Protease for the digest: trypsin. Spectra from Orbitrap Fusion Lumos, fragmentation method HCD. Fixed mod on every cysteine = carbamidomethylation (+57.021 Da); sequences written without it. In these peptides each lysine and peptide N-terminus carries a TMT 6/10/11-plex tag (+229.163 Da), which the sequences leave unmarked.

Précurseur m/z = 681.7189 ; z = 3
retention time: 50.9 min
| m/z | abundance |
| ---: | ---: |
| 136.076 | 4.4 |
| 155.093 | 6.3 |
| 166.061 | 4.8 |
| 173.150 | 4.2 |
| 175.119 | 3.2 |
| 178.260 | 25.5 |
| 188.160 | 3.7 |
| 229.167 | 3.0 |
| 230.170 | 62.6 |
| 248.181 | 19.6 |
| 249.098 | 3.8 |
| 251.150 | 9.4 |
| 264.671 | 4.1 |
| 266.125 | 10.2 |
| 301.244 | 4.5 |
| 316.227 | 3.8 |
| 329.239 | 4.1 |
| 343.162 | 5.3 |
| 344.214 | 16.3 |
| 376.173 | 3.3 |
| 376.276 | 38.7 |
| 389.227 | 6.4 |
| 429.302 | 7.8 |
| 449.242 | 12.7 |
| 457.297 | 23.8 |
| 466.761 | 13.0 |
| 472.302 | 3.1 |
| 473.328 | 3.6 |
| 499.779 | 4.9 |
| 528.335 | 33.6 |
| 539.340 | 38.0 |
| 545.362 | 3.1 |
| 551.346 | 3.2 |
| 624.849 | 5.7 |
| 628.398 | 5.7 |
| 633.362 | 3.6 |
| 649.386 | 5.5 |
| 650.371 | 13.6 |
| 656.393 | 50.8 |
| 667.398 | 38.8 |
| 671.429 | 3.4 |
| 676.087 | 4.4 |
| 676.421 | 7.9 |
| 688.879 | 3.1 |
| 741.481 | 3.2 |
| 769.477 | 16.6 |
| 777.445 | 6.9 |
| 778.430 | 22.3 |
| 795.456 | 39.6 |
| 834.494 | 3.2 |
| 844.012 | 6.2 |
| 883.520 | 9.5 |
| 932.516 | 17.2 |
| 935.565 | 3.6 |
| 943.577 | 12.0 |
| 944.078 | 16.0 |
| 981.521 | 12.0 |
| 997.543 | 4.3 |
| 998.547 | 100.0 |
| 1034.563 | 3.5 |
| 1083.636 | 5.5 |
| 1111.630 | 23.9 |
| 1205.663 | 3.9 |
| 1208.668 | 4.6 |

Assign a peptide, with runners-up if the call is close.
NLAQLNDIHQQYK 0.99

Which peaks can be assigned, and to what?
376.276	y1
539.340	y2
667.398	y3
795.456	y4
932.516	y5
466.761	y5(2+)
344.214	b1
457.297	b2
528.335	b3
656.393	b4
769.477	b5
883.520	b6
998.547	b7
1111.630	b8
624.849	b9(2+)
688.879	b10(2+)
649.386	y3-18
650.371	y3-17
777.445	y4-18
778.430	y4-17
981.521	b7-17
429.302	a2
628.398	a4
741.481	a5
1083.636	a8
251.150	internal IH
266.125	internal HQ
343.162	internal LND
136.076	imm. Y
230.170	cleaved tag